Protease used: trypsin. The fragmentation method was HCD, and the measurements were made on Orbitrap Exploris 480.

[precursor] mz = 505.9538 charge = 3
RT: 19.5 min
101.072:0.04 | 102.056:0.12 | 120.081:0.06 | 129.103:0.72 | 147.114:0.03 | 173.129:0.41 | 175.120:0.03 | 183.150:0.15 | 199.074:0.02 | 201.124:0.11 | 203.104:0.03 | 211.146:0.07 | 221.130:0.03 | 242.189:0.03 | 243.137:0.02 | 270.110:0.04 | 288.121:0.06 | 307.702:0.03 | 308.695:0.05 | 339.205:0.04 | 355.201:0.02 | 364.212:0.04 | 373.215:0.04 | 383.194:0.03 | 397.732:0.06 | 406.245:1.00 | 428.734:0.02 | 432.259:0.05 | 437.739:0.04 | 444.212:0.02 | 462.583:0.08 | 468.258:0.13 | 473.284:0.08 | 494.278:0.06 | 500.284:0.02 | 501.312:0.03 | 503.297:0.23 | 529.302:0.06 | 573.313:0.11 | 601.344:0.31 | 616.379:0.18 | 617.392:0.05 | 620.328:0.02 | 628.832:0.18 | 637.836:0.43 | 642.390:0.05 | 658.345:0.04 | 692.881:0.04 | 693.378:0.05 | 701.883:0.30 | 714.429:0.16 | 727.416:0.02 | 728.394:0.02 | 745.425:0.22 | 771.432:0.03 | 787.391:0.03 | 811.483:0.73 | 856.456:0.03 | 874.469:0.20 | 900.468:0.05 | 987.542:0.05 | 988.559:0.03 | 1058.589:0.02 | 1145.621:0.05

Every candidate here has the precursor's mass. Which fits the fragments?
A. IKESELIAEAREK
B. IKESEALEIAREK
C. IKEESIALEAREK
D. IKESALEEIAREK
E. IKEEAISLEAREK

IKESALEEIAREK, labeled D.

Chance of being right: 99%
Marked peaks: {"Imm-E": 102.06, "y1-H2O": 129.10, "y1": 147.11, "b2": 242.19, "int. ESA-H2O": 270.11, "int. ESA": 288.12, "y5 2+": 308.70, "y6-H2O 2+": 364.21, "y6 2+": 373.22, "y7-H2O 2+": 428.73, "y3": 432.26, "y7 2+": 437.74, "y12 3+": 468.26, "y8 2+": 494.28, "prec-NH3 3+": 500.28, "y4": 503.30, "b5": 529.30, "y10 2+": 573.31, "y5": 616.38, "y11-H2O 2+": 628.83, "y11 2+": 637.84, "b6": 642.39, "y12-H2O 2+": 692.88, "y12-NH3 2+": 693.38, "y12 2+": 701.88, "y6-H2O": 727.42, "y6-NH3": 728.39, "y6": 745.43, "b7": 771.43, "y7-H2O": 856.46, "y7": 874.47, "b8": 900.47, "y8": 987.54, "y9": 1058.59, "y10": 1145.62}